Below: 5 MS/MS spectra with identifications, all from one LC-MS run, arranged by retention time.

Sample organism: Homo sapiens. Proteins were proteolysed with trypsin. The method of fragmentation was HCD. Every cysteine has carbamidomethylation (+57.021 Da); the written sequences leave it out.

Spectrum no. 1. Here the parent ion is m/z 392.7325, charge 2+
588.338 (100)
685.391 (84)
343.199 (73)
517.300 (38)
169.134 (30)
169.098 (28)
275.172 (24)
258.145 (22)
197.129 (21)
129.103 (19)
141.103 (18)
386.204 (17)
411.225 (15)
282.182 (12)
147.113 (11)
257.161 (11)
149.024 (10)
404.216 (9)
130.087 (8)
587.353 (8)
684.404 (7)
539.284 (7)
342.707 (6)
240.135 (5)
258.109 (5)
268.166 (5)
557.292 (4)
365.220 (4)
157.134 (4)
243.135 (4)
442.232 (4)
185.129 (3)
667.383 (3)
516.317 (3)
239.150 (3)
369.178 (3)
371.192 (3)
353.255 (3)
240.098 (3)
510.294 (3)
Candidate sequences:
#1 VPAIQ[+0.9840]QK 0.99
Modified residues: deamidation on Q5; Share of listed intensity explained: 90%; Bonds covered: 6 of 6
What each peak is:
588.338 (100) = y5
685.391 (84) = y6
343.199 (73) = y6²⁺
517.300 (38) = y4
169.134 (30) = a2
169.098 (28) = internal PA
275.172 (24) = y2
258.145 (22) = y2-NH3
197.129 (21) = b2
129.103 (19) = y1-H2O
141.103 (18) = internal PA-CO
386.204 (17) = y3-H2O
411.225 (15) = internal PAIQ[+0.9840]
282.182 (12) = internal PAI
147.113 (11) = y1
257.161 (11) = y2-H2O
149.024 (10) = unknown
404.216 (9) = y3
130.087 (8) = y1-NH3
587.353 (8) = unknown
684.404 (7) = unknown
539.284 (7) = internal PAIQ[+0.9840]Q
342.707 (6) = unknown
240.135 (5) = unknown
258.109 (5) = internal Q[+0.9840]Q
268.166 (5) = b3
557.292 (4) = unknown
365.220 (4) = unknown
157.134 (4) = internal AI-CO
243.135 (4) = internal IQ[+0.9840]
442.232 (4) = internal AIQ[+0.9840]Q
185.129 (3) = internal AI
667.383 (3) = unknown
516.317 (3) = unknown
239.150 (3) = unknown
369.178 (3) = unknown
371.192 (3) = internal IQ[+0.9840]Q
353.255 (3) = unknown
240.098 (3) = unknown
510.294 (3) = b5

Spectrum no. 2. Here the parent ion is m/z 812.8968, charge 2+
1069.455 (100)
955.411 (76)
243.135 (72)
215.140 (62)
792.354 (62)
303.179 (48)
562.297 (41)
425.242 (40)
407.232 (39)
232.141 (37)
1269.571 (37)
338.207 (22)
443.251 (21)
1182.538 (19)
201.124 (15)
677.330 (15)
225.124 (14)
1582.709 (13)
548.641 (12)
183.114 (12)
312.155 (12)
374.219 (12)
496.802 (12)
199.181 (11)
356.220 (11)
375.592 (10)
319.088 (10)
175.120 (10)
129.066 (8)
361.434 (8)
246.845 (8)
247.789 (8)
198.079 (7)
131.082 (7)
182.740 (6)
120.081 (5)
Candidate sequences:
#1 Q[+0.9840]ILSLNYDDSTAAGR 0.99
Modified residues: deamidation on Q1; Share of listed intensity explained: 81%; Bonds covered: 12 of 14
What each peak is:
1069.455 (100) = y10
955.411 (76) = y9
243.135 (72) = b2
215.140 (62) = a2
792.354 (62) = y8
303.179 (48) = y3
562.297 (41) = y6
425.242 (40) = b4-H2O
407.232 (39) = unknown
232.141 (37) = y2
1269.571 (37) = y12
338.207 (22) = b3-H2O
443.251 (21) = b4
1182.538 (19) = y11
201.124 (15) = internal LS
677.330 (15) = y7
225.124 (14) = b2-H2O
1582.709 (13) = unknown
548.641 (12) = unknown
183.114 (12) = internal LS-H2O
312.155 (12) = unknown
374.219 (12) = y4
496.802 (12) = unknown
199.181 (11) = unknown
356.220 (11) = b3
375.592 (10) = unknown
319.088 (10) = unknown
175.120 (10) = y1
129.066 (8) = internal AG
361.434 (8) = unknown
246.845 (8) = unknown
247.789 (8) = unknown
198.079 (7) = unknown
131.082 (7) = unknown
182.740 (6) = unknown
120.081 (5) = unknown

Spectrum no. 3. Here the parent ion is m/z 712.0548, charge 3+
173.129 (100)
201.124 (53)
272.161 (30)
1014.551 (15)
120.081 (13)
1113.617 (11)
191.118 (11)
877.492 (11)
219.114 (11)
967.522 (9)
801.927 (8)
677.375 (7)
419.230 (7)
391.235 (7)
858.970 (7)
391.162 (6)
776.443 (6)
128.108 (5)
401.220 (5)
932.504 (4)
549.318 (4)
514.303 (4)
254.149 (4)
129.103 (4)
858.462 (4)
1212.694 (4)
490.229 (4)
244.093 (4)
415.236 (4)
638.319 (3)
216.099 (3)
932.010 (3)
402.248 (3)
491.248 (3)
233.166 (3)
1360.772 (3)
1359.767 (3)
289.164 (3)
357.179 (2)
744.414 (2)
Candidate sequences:
#1 TVAFLN[+0.9840]QFVVHTVQFLNR 0.90
#2 TVAFLNQ[+0.9840]FVVHTVQFLNR 0.05
Modified residues: deamidation on N6; Share of listed intensity explained: 94%; Bonds covered: 15 of 17
What each peak is, taking the likeliest candidate:
173.129 (100) = a2
201.124 (53) = b2
272.161 (30) = b3
1014.551 (15) = y8
120.081 (13) = imm(F)
1113.617 (11) = y9
191.118 (11) = internal AF-CO
877.492 (11) = y7
219.114 (11) = internal AF
967.522 (9) = y16²⁺
801.927 (8) = y13²⁺
677.375 (7) = y5
419.230 (7) = b4
391.235 (7) = a4
858.970 (7) = y14²⁺ isotope
391.162 (6) = internal N[+0.9840]QF
776.443 (6) = y6
128.108 (5) = unknown
401.220 (5) = b4-H2O
932.504 (4) = y15²⁺ isotope
549.318 (4) = y4
514.303 (4) = b5-H2O
254.149 (4) = b3-H2O
129.103 (4) = unknown
858.462 (4) = y14²⁺
1212.694 (4) = y10
490.229 (4) = internal N[+0.9840]QFV
244.093 (4) = internal N[+0.9840]Q
415.236 (4) = unknown
638.319 (3) = unknown
216.099 (3) = internal N[+0.9840]Q-CO
932.010 (3) = y15²⁺
402.248 (3) = y3
491.248 (3) = unknown
233.166 (3) = unknown
1360.772 (3) = y11 isotope
1359.767 (3) = y11
289.164 (3) = y2
357.179 (2) = internal LN[+0.9840]Q
744.414 (2) = y12²⁺

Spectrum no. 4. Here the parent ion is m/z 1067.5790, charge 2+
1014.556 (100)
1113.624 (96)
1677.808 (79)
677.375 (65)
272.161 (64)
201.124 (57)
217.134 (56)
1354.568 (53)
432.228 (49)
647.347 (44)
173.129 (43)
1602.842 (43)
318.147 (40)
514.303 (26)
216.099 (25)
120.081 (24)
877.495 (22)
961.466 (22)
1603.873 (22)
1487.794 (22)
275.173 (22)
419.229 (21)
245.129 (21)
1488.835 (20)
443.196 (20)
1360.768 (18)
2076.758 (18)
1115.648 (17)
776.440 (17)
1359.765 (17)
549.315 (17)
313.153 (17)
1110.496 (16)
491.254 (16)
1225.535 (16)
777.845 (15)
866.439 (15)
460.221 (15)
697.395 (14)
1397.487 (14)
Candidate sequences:
#1 TVAFLN[+0.9840]QFVVHTVQFLNR 0.98
Modified residues: deamidation on N6; Share of listed intensity explained: 54%; Bonds covered: 12 of 17
What each peak is:
1014.556 (100) = y8
1113.624 (96) = y9
1677.808 (79) = unknown
677.375 (65) = y5
272.161 (64) = b3
201.124 (57) = b2
217.134 (56) = unknown
1354.568 (53) = unknown
432.228 (49) = unknown
647.347 (44) = b6
173.129 (43) = a2
1602.842 (43) = y13
318.147 (40) = unknown
514.303 (26) = b5-H2O
216.099 (25) = unknown
120.081 (24) = imm(F)
877.495 (22) = y7
961.466 (22) = unknown
1603.873 (22) = unknown
1487.794 (22) = y12
275.173 (22) = unknown
419.229 (21) = b4
245.129 (21) = unknown
1488.835 (20) = unknown
443.196 (20) = unknown
1360.768 (18) = y11 isotope
2076.758 (18) = unknown
1115.648 (17) = unknown
776.440 (17) = y6
1359.765 (17) = y11
549.315 (17) = y4
313.153 (17) = unknown
1110.496 (16) = unknown
491.254 (16) = unknown
1225.535 (16) = unknown
777.845 (15) = unknown
866.439 (15) = unknown
460.221 (15) = unknown
697.395 (14) = unknown
1397.487 (14) = unknown

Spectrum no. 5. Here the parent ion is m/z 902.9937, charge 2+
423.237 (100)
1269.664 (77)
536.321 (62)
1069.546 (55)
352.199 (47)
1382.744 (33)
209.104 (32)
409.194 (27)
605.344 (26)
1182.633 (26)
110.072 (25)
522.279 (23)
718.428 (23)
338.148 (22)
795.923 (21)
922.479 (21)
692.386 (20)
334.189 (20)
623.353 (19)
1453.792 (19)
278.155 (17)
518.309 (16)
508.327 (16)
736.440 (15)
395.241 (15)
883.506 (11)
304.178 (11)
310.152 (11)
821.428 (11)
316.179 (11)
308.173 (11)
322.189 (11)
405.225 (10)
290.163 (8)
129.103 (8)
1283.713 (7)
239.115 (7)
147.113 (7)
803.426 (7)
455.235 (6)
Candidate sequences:
#1 LTHAISIFTEGILMMK 0.99
Modified residues: none; Share of listed intensity explained: 92%; Bonds covered: 13 of 15
What each peak is:
423.237 (100) = b4
1269.664 (77) = y11
536.321 (62) = b5
1069.546 (55) = y9
352.199 (47) = b3
1382.744 (33) = y12
209.104 (32) = internal HA
409.194 (27) = y3
605.344 (26) = b6-H2O
1182.633 (26) = y10
110.072 (25) = imm(H)
522.279 (23) = y4
718.428 (23) = b7-H2O
338.148 (22) = unknown
795.923 (21) = y14²⁺
922.479 (21) = y8
692.386 (20) = y6
334.189 (20) = b3-H2O
623.353 (19) = b6
1453.792 (19) = y13
278.155 (17) = y2
518.309 (16) = b5-H2O
508.327 (16) = a5
736.440 (15) = b7
395.241 (15) = a4
883.506 (11) = b8
304.178 (11) = unknown
310.152 (11) = internal THA
821.428 (11) = y7
316.179 (11) = unknown
308.173 (11) = unknown
322.189 (11) = internal HAI
405.225 (10) = b4-H2O
290.163 (8) = unknown
129.103 (8) = y1-H2O
1283.713 (7) = b12
239.115 (7) = internal TH
147.113 (7) = y1
803.426 (7) = y7-H2O
455.235 (6) = unknown